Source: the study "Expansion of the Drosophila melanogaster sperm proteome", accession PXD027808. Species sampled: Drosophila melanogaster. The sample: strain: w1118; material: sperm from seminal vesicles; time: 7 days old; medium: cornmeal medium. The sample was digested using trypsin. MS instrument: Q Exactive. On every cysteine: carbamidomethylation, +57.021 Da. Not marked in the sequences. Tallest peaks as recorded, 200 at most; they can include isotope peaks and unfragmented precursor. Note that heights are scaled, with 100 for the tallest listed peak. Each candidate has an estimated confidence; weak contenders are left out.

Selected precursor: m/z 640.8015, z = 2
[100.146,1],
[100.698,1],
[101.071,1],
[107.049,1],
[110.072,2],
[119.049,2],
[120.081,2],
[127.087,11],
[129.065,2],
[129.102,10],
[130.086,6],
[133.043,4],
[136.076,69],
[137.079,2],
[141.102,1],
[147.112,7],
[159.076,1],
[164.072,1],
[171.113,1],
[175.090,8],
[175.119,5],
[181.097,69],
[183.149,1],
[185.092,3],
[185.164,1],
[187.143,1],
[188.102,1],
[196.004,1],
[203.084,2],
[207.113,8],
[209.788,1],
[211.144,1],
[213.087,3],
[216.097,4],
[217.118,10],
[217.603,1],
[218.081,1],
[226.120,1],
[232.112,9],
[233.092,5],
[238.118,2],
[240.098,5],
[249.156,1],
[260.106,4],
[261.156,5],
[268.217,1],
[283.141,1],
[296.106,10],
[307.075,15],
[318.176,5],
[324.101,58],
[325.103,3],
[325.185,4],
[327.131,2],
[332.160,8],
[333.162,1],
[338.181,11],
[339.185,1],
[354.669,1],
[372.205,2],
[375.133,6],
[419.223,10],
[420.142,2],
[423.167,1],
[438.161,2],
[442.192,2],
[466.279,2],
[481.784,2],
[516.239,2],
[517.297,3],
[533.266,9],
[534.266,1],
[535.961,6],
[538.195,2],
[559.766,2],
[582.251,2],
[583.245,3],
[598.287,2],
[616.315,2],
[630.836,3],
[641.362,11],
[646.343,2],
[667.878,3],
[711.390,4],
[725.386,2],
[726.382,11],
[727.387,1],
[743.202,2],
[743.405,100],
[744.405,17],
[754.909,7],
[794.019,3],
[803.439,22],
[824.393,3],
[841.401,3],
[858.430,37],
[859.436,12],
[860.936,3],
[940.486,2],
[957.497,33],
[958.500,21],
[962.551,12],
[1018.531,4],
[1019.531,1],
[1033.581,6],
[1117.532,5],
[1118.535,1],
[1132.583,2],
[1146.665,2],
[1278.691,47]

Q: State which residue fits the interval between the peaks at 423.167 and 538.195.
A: The gap amounts to 115.028; the matching residue is aspartate (D) at residue mass 115.027.

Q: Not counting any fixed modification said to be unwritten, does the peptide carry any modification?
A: No, none.

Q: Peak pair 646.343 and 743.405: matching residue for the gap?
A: With a residue mass of 97.053, proline (P) matches the gap of 97.062.

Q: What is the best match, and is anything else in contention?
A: YCVDPLNTGNK (99%)

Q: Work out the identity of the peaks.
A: y1 147.112 | y2 261.156 | y3 318.176 | y4 419.223 | y5 533.266 | y6 646.343 | y7 743.405 | y7²⁺ 372.205 | y8 858.430 | y9 957.497 | y10 1117.532 | b2 324.101 | b3 423.167 | b4 538.195 | y1-H2O 129.102 | y1-NH3 130.086 | y5-NH3 516.239 | y7-H2O 725.386 | y7-NH3 726.382 | y8-NH3 841.401 | a2 296.106 | internal-TG 159.076 | internal-PL-CO 183.149 | internal-DP-CO 185.092 | internal-NT-CO 188.102 | internal-PL 211.144 | internal-DP 213.087 | internal-NT 216.097 | internal-CV-CO 232.112 | internal-CV 260.106 | internal-PLN 325.185 | internal-CVD 375.133 | imm(C(cam)) 133.043 | imm(Y) 136.076 | imm(Y)+i 137.079 | b2+i 325.103 | y5+i 534.266 | y7-NH3+i 727.387 | y7+i 744.405 | y8+i 859.436 | y9+i 958.500 | y10+i 1118.535

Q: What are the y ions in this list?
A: y1, y2, y3, y4, y5, y6, y7, y8, y9 and y10.

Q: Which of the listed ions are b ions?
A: b2, b3 and b4.